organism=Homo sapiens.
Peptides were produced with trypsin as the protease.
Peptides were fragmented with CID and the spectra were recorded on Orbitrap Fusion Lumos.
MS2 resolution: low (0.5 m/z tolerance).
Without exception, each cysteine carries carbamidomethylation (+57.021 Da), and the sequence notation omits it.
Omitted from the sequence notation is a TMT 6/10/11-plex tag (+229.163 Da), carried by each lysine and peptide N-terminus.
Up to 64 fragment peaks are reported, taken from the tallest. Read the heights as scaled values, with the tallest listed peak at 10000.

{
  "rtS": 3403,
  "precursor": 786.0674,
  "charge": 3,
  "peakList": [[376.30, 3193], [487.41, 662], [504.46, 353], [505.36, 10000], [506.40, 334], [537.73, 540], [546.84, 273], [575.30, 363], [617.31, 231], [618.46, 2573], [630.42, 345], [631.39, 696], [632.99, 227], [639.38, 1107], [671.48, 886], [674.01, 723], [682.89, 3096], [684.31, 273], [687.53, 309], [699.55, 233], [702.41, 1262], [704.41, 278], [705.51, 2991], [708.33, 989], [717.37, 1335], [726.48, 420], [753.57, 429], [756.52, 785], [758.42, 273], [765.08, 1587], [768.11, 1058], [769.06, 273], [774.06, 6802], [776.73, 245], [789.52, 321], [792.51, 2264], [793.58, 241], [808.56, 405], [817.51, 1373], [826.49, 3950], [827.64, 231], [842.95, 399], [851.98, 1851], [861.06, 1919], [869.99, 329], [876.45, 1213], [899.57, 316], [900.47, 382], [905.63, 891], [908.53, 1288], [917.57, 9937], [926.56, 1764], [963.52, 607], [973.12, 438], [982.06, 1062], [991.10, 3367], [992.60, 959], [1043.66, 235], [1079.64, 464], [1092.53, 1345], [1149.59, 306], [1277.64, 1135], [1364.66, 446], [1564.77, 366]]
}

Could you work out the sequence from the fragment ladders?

Precursor: m/z 786.0674; charge: 3+; neutral mass: 2355.180 Da.

y series, reading in from the C-terminus, initial value water plus a proton (19.018):
y1 376.30: +357.28 = K(+229.16)
y2 505.36: +129.06 = E
y3 618.46: +113.10 = L/I
y4 705.51: +87.05 = S
y5 792.51: +87.00 = S
y6 905.63: +113.12 = L/I
y7 992.60: +86.97 = S
y8 1079.64: +87.04 = S
From the last y ion up to MH+: 1276.55 = an unassigned stretch

Beginning at a proton (1.007), read the b ions from the N-terminus:
b(n) 631.39: +630.38 = an unassigned stretch
b(n) 702.41: +71.02 = A
b(n) 789.52: +87.11 = S
b(n) 876.45: +86.93 = S
b(n) 963.52: +87.07 = S
b(n) 1092.53: +129.01 = E
b(n) 1149.59: +57.06 = G
b(n) 1277.64: +128.05 = Q
b(n) 1364.66: +87.02 = S
b(n) 1564.77: +200.11 = a mass that would fit A + E, or L/I + S, or T + V

So far the sequence reads [gap 630.38]ASSSEGQSSLSSLEK, with masses in place of the unread parts. L = Leu or Ile.

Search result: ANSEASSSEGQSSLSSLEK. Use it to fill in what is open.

(tmt)-ANSE accounts for the 630.38 gap (calc. 630.318).
Whole peptide: calculated 2355.181 Da, measured 2355.180.

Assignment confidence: firm
Interpreted peaks: y1 (376.30); y2-18 (487.41); y2 (505.36); y2 iso1 (506.40); b9^2 (546.84); b10^2 (575.30); y3 (618.46); b11-18^2 (630.42); b4 (631.39); y10^2 (632.99); b11^2 (639.38); b12-18^2 (674.01); b12^2 (682.89); b5-18 (684.31); y4-18 (687.53); b5 (702.41); y4 (705.51); b13-18^2 (717.37); b13^2 (726.48); b14-18^2 (774.06); b6 (789.52); y5 (792.51); y5 iso1 (793.58); b15-18^2 (817.51); b15^2 (826.49); b16-18^2 (861.06); b16^2 (869.99); b7 (876.45); y6 (905.63); b17-18^2 (917.57); b17^2 (926.56); b8 (963.52); b18-18^2 (982.06); b18^2 (991.10); y7 (992.60); y8 (1079.64); b9 (1092.53); b10 (1149.59); b11 (1277.64); b12 (1364.66); b14 (1564.77)